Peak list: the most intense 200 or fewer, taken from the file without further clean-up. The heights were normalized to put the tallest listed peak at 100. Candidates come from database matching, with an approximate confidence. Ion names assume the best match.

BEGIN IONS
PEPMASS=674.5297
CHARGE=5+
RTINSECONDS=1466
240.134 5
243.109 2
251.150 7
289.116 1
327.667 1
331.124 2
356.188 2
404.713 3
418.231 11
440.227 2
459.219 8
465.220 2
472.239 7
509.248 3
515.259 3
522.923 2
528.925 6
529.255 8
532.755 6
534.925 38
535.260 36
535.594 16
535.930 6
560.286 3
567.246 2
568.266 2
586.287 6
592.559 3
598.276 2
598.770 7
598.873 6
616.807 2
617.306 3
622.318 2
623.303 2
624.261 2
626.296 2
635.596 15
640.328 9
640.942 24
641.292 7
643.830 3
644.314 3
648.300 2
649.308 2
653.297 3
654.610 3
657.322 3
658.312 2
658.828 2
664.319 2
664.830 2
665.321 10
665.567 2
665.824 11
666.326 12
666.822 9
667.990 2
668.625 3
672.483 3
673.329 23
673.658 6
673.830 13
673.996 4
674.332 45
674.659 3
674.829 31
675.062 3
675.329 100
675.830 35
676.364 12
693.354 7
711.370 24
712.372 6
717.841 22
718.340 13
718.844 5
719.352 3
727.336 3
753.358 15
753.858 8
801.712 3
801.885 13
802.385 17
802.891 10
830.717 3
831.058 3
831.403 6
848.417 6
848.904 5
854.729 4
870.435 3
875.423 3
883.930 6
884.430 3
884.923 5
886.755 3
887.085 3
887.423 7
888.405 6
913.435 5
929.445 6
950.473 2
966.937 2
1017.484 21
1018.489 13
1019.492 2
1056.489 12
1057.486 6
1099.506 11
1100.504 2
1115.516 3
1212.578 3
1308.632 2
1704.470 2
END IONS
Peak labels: 534.925: y17(3+), 535.260: y17(3+) 13C, 711.370: b7, 717.841: y15(2+), 1017.484: y11, 802.385: y17(2+) 13C, 535.594: y17(3+) 13C2, 753.358: y16(2+), 718.340: y15(2+) 13C, 1018.489: y11 13C, 801.885: y17(2+), 666.326: y14-H2O(2+) 13C2, 418.231: y4, 665.824: y14-H2O(2+) 13C, 802.891: y17(2+) 13C2, 665.321: y14-H2O(2+), 640.328: b6, 666.822: y14-H2O(2+) 13C3, 753.858: y16(2+) 13C, 693.354: b7-H2O, 472.239: b4, 887.423: y28(3+) 13C2, 883.930: b18(2+), 535.930: y17(3+) 13C3, 712.372: b7 13C, 848.417: b17(2+), 586.287: int(PASDSK), 718.844: y15(2+) 13C2, 240.134: int(APA), 719.352: y15(2+) 13C3, 886.755: y28(3+), 884.430: b18(2+) 13C, 875.423: b18-NH3(2+), 887.085: y28(3+) 13C, 404.713: b8(2+), 509.248: y11(2+), 831.058: y26(3+) 13C, 830.717: y26(3+), 622.318: b6-H2O, 966.937: y21(2+), 1019.492: y11 13C2, 1308.632: b13, 623.303: b6-NH3, 616.807: y13(2+), 440.227: b9(2+), 356.188: b7(2+), 331.124: int(SDGA)
Sequence: (+42.01)-KTEAPAAPAAQETKSDGAPASDSKPGSSEAAPSSK
Confidence: 0.40

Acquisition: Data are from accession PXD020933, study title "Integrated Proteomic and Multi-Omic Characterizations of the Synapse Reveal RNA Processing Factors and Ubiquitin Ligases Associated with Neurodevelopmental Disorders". The study covers Homo sapiens and Mus musculus. The sample: strain: hiPSC-derived induced neurons; material: induced neurons; time: 3 weeks; extract: postsynaptic density fraction. Digestion was done with trypsin. Acquired on Q Exactive with HCD.